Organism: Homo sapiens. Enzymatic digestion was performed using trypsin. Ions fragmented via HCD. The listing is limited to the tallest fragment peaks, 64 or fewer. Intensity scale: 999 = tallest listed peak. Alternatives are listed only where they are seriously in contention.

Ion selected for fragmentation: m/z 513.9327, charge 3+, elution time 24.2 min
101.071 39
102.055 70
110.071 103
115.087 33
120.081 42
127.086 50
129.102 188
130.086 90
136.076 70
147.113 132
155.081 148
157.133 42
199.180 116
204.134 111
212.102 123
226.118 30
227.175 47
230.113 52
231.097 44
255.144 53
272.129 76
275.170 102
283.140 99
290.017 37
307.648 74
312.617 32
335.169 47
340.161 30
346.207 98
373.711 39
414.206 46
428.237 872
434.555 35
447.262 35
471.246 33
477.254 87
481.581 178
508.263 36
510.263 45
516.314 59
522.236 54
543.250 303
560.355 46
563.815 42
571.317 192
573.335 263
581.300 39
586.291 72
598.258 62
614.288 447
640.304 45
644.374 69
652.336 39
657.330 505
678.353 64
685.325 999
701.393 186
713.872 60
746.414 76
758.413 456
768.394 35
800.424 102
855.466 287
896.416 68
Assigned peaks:
147.113  y1
204.134  y2
275.170  y3
346.207  y4
516.314  y6
573.335  y7
644.374  y8
701.393  y9
758.413  y10
855.466  y11
428.237  y11(2+)
414.206  b3
543.250  b4
272.129  b4(2+)
614.288  b5
307.648  b5(2+)
685.325  b6
896.416  b9
129.102  y1-H2O
130.086  y1-NH3
586.291  a5
657.330  a6
508.263  p-NH3(3+)
127.086  PG-CO internal
155.081  PG internal
212.102  PGG internal
226.118  APG internal
283.140  APGG internal
340.161  PGGAG internal
101.071  immonium Q
102.055  immonium E
First choice: REQEAAPGGAGGLAAGK - confident, 99%
Precursor error: -2.5 ppm | Matched intensity: 75% | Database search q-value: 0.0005 | Taxon: Homo sapiens | Measured neutral mass: 1538.776 Da | Termini: one end was not made by the enzyme | Residues the ladder does not order: R1-Q3, G12-L13